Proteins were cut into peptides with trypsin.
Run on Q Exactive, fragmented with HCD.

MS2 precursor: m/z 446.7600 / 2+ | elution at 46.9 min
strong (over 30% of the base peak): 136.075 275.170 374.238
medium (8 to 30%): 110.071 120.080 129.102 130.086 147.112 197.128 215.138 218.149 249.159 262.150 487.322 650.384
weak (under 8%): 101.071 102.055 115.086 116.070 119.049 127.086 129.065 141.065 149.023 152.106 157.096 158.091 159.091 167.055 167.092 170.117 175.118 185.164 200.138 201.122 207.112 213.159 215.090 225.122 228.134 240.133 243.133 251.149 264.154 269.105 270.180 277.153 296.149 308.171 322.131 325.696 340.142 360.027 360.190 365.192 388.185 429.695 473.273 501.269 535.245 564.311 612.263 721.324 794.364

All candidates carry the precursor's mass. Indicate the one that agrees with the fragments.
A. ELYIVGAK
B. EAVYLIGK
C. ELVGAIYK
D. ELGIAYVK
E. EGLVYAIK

Choice A, ELYIVGAK.

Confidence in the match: almost certain, 99%
Peak labels:
  101.071 internal-GA-CO
  102.055 a1
  129.065 internal-GA
  129.102 y1-H2O
  130.086 y1-NH3
  136.075 Y immonium
  147.112 y1
  157.096 internal-VG
  185.164 internal-IV-CO
  200.138 y2-H2O
  201.122 y2-NH3
  213.159 internal-IV
  215.138 a2
  218.149 y2
  225.122 b2-H2O
  228.134 internal-VGA
  243.133 b2
  249.159 internal-LY-CO
  270.180 internal-IVG
  275.170 y3
  277.153 internal-LY
  325.696 y6++
  374.238 y4
  388.185 b3-H2O
  487.322 y5
  501.269 b4-H2O
  650.384 y6